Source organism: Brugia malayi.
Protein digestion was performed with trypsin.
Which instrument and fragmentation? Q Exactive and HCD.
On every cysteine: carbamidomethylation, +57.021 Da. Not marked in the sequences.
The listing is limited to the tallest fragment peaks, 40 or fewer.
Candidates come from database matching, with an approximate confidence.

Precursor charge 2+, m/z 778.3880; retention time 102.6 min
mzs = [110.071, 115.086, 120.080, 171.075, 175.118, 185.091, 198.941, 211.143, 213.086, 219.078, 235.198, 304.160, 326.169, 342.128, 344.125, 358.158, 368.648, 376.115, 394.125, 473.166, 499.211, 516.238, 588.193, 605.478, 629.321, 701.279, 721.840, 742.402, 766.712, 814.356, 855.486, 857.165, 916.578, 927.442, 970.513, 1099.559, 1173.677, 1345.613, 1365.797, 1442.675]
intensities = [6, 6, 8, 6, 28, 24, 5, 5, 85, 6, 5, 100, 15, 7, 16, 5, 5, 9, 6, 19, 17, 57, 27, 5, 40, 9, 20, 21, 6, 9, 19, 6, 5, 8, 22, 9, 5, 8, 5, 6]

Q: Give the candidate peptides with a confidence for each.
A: IPDMEDLLLPDER
P(correct): 99%

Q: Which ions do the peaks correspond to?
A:
175.118: y1
304.160: y2
516.238: y4
629.321: y5
742.402: y6
855.486: y7
970.513: y8
1099.559: y9
1345.613: y11
1442.675: y12
721.840: y12^2
211.143: b2
326.169: b3
701.279: b6
814.356: b7
927.442: b8
499.211: y4-NH3
185.091: internal PD-CO
213.086: internal PD
342.128: internal PDE
344.125: internal PDM
358.158: internal EDL
376.115: internal DME
473.166: internal PDME
588.193: internal PDMED

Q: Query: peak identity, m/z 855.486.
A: The peak at m/z 855.486 comes from y7, that is, the last 7 residues (LLLPDER), charge 1+.